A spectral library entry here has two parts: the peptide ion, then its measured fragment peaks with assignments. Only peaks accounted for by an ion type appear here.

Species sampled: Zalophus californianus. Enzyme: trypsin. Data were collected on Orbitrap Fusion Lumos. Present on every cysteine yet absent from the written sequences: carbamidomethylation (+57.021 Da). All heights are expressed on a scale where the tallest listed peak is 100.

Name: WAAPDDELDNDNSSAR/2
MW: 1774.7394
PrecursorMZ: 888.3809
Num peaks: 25
159.091 33 immonium W
175.118 24 y1
185.091 15 int PD-CO
213.087 20 int PD
230.128 48 a2
258.123 83 b2
328.114 36 int PDD
329.160 25 b3
333.189 9 y3
420.221 10 y4
457.156 32 int PDDE
534.266 56 y5
570.243 11 int PDDEL
649.295 22 y6
685.270 10 int PDDELD
724.300 26 y13++
763.332 73 y7
878.360 85 y8
991.443 60 y9
1120.485 41 y10
1235.511 45 y11
1350.537 33 y12
1447.587 100 y13
1518.630 19 y14
1589.667 12 y15
Probability: 99%

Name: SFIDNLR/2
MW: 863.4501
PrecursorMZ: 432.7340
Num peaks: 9
120.081 34 immonium F
175.120 28 y1
207.114 100 a2
235.109 12 b2
288.205 6 y2
343.163 7 int IDN
402.249 28 y3
517.276 41 y4
630.361 66 y5
Probability: 99%